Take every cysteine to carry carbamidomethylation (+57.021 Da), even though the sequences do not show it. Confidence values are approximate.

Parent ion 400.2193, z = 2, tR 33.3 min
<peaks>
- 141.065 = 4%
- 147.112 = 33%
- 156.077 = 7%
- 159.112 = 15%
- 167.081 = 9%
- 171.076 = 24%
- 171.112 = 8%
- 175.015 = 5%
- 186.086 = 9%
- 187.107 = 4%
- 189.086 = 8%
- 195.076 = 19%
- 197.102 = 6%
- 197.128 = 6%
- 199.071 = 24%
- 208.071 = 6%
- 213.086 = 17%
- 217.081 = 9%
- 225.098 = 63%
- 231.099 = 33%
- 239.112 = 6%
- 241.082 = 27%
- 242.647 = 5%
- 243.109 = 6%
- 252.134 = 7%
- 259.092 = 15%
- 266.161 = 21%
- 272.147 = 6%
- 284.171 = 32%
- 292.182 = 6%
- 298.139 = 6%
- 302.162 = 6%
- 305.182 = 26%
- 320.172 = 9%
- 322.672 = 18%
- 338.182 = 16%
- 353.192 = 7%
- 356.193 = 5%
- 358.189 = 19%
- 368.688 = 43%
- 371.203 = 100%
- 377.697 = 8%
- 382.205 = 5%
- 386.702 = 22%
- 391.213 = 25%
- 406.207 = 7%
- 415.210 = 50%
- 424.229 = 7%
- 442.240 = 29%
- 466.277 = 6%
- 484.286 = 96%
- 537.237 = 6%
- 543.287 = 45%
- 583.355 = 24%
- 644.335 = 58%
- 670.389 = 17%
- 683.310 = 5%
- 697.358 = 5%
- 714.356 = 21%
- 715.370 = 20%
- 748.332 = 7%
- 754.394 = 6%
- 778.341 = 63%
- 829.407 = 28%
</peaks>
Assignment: ESVLSHK
Certainty: 0.99
Modifications: none
Elemental formula: C34H58N10O12
Precursor error: +0.6 ppm
Explained intensity: 35%
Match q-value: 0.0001
Protein: Methyltransferase (B9G79_16465, A0A1Z3NC64)
Order taken from the database: none
Assigned peaks:
<peaks>
- 141.065 = 4% "none"
- 147.112 = 33% "y1"
- 156.077 = 7% "none"
- 159.112 = 15% "none"
- 167.081 = 9% "none"
- 171.076 = 24% "none"
- 171.112 = 8% "none"
- 175.015 = 5% "none"
- 186.086 = 9% "none"
- 187.107 = 4% "none"
- 189.086 = 8% "a2"
- 195.076 = 19% "none"
- 197.102 = 6% "none"
- 197.128 = 6% "none"
- 199.071 = 24% "b2-H2O"
- 208.071 = 6% "none"
- 213.086 = 17% "none"
- 217.081 = 9% "b2"
- 225.098 = 63% "none"
- 231.099 = 33% "none"
- 239.112 = 6% "none"
- 241.082 = 27% "none"
- 242.647 = 5% "y4²⁺"
- 243.109 = 6% "none"
- 252.134 = 7% "none"
- 259.092 = 15% "none"
- 266.161 = 21% "y2-H2O"
- 272.147 = 6% "none"
- 284.171 = 32% "y2"
- 292.182 = 6% "y5²⁺"
- 298.139 = 6% "b3-H2O"
- 302.162 = 6% "none"
- 305.182 = 26% "none"
- 320.172 = 9% "int LSH-H2O"
- 322.672 = 18% "none"
- 338.182 = 16% "int LSH"
- 353.192 = 7% "y3-H2O"
- 356.193 = 5% "none"
- 358.189 = 19% "none"
- 368.688 = 43% "none"
- 371.203 = 100% "y3"
- 377.697 = 8% "none"
- 382.205 = 5% "none"
- 386.702 = 22% "none"
- 391.213 = 25% "parent-H2O²⁺"
- 406.207 = 7% "none"
- 415.210 = 50% "none"
- 424.229 = 7% "none"
- 442.240 = 29% "none"
- 466.277 = 6% "y4-H2O"
- 484.286 = 96% "y4"
- 537.237 = 6% "none"
- 543.287 = 45% "none"
- 583.355 = 24% "y5"
- 644.335 = 58% "none"
- 670.389 = 17% "y6"
- 683.310 = 5% "none"
- 697.358 = 5% "none"
- 714.356 = 21% "none"
- 715.370 = 20% "none"
- 748.332 = 7% "none"
- 754.394 = 6% "none"
- 778.341 = 63% "none"
- 829.407 = 28% "none"
</peaks>
Likely also present: EELGGATTHSAK (3+), giving b2 259.09, y3 305.18, y4 442.24, y5 543.29, y6 644.34, y7 715.37

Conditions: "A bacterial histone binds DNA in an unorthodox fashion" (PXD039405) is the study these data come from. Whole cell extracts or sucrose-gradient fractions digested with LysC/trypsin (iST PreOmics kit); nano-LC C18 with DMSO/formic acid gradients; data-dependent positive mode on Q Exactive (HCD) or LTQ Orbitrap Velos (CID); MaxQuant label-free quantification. Sample details: organism: Bdellovibrio bacteriovorus; material: cells; extract: whole cell extract; method: Q Exactive, HCD, 120 min gradient. Proteins were cut into peptides with trypsin. Dissociation method: HCD.